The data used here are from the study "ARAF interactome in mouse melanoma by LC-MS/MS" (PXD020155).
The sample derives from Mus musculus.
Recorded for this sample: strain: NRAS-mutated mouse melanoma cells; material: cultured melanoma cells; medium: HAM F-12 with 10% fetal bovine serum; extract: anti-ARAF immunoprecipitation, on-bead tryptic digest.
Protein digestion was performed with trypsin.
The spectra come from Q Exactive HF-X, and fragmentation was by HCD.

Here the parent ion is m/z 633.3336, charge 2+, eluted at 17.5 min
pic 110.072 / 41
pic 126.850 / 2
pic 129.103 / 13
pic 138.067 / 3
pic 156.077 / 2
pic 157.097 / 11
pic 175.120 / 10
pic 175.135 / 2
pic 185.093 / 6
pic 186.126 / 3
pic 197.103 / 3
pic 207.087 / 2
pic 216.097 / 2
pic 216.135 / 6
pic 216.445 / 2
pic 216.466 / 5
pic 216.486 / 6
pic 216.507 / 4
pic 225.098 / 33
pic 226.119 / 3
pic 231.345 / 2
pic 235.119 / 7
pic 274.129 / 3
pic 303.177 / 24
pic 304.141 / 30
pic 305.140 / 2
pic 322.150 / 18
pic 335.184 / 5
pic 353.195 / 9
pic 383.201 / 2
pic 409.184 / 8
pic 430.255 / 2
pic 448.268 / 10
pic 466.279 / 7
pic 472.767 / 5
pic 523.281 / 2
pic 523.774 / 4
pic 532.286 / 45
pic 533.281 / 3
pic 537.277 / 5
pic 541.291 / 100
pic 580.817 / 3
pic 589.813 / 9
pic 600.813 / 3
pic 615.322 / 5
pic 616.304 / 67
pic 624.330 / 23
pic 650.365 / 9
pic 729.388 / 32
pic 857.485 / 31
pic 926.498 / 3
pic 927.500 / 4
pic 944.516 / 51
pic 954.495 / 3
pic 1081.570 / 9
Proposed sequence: SPHSKLPSEQR, confident
Modifications: none
Molecular formula: C53H88N18O18
Precursor mass error: +0.2 ppm
Bonds covered: 8 of 10
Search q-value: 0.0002
From protein: Serine/threonine-protein kinase A-Raf (Araf, P04627)
Residues: 267-277
Species: Mus musculus
Precursor neutral mass: 1264.653 Da
Residues the ladder does not order: P7-E9
Fragment annotation: 110.072 (immonium H), 157.097 (a2), 175.120 (y1), 185.093 (b2), 197.103 (int(HS-CO)), 207.087 (int(HS-H2O)), 216.135 (int(SK)), 225.098 (int(HS)), 235.119 (int(PH)), 303.177 (y2), 304.141 (b3-H2O), 322.150 (b3), 335.184 (int(HSK-H2O)), 353.195 (int(HSK)), 409.184 (b4), 466.279 (int(HSKL)), 472.767 (y8++), 532.286 (y9-H2O++), 537.277 (b5), 541.291 (y9++), 580.817 (y10-H2O++), 589.813 (y10++), 616.304 (y5), 624.330 (precursor-H2O++), 650.365 (b6), 729.388 (y6), 857.485 (y7), 926.498 (y8-H2O), 927.500 (y8-NH3), 944.516 (y8), 1081.570 (y9)